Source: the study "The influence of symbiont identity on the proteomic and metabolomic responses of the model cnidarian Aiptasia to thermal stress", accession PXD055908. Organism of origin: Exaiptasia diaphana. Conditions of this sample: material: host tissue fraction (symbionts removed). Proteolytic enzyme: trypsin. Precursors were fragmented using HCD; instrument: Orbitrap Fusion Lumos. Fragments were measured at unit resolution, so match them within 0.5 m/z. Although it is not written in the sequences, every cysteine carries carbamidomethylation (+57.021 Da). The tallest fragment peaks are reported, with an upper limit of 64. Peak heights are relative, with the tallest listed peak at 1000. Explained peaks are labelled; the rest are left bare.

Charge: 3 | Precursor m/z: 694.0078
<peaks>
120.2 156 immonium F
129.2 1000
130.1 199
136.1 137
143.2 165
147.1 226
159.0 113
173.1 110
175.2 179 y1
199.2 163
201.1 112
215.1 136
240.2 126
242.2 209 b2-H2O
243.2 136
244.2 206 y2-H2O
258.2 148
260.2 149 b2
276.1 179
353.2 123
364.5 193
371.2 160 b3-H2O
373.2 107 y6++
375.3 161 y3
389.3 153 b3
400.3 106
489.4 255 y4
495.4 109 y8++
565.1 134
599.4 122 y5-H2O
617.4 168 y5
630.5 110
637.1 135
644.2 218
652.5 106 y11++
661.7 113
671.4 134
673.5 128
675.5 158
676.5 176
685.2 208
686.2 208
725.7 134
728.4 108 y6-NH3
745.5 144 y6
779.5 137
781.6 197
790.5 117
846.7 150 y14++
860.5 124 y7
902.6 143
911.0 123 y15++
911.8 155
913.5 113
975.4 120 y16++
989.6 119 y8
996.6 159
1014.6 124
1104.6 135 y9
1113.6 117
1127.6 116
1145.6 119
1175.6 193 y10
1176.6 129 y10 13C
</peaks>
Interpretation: MKEIQFQADEDQKNLSR
Estimated probability: 0.99
Mods: none | Elemental formula: C87H142N26O31S | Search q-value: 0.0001 | Measured neutral mass: 2079.002 Da | Order taken from the database: I4-F6, L15-S16